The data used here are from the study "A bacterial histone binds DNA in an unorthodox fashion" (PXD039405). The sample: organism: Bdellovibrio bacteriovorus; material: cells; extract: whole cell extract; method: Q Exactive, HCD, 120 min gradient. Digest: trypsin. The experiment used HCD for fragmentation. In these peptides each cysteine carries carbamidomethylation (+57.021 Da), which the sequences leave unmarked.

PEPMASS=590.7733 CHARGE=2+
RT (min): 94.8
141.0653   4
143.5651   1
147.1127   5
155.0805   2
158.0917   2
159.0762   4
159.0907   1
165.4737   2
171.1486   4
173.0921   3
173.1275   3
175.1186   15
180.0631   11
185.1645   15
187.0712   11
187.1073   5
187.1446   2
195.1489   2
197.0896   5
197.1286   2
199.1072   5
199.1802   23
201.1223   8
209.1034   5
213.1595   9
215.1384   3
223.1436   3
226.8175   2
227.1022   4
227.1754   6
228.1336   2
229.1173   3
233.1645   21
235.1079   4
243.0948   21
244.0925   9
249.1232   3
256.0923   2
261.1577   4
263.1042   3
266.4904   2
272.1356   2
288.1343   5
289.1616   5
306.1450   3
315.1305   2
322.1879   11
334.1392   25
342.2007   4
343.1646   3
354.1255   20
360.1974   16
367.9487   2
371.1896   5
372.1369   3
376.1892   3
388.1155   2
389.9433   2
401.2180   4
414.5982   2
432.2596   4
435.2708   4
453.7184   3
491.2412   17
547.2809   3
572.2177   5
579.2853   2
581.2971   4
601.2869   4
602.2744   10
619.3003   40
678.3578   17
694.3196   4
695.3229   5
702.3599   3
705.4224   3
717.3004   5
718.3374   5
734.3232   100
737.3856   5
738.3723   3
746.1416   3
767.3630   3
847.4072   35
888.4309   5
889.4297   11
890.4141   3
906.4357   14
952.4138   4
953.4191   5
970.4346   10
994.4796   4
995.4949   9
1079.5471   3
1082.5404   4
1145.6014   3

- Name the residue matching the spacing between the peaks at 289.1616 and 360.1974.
  The separation is 71.0358, consistent with alanine (A) at residue mass 71.0371.

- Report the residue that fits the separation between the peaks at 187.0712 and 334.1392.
  Delta = 147.0680; match: phenylalanine (F) (residue mass 147.0684).

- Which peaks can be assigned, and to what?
  y6 734.3232; y5 619.3003; y7 847.4072; b3 334.1392; int FI-CO 233.1645; y4 491.2412; y3 360.1974; y1 175.1186; b2 187.0712; y5-NH3 602.2744; int DQ 244.0925; int ID-CO 201.1223; y2 289.1616; y6-NH3 717.3004; a2 159.0762; y8 994.4796; int FI 261.1577; int DF-CO 235.1079; int DFI 376.1892; int ID 229.1173; int DF 263.1042; a3 306.1450; y2-NH3 272.1356; y1-NH3 158.0917

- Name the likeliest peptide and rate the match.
  ADFIDQMANR
How sure: 99%

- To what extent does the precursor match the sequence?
  Referenced to the computed m/z of 590.7744, the error is -1.9 ppm.

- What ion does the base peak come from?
  m/z 734.3232 corresponds to y6, i.e. the last 6 residues (DQMANR), charge 1+.

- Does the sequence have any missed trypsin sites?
  Count: 0.